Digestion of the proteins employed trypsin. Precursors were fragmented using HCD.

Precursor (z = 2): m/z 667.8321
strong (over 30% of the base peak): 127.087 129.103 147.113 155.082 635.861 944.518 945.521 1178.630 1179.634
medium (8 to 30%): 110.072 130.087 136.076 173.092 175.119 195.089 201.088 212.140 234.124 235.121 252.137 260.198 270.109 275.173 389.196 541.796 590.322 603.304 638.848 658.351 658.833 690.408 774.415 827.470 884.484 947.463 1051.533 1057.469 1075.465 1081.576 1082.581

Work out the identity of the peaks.
147.113: y1 +K; 260.198: y2 +I; 690.408: y6; 827.470: y7 +H; 884.484: y8 +G; 603.304: y11²⁺ +ASY; 201.088: b2 +EA; 1075.465: b10; 129.103: y1-H2O; 130.087: y1-NH3; 270.109: b3-H2O; 1057.469: b10-H2O; 173.092: a2; 658.833: parent-H2O²⁺; 110.072: Imm-H; 136.076: Imm-Y

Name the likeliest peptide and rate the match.
EASYGHSTLEIK
Estimated confidence: almost certain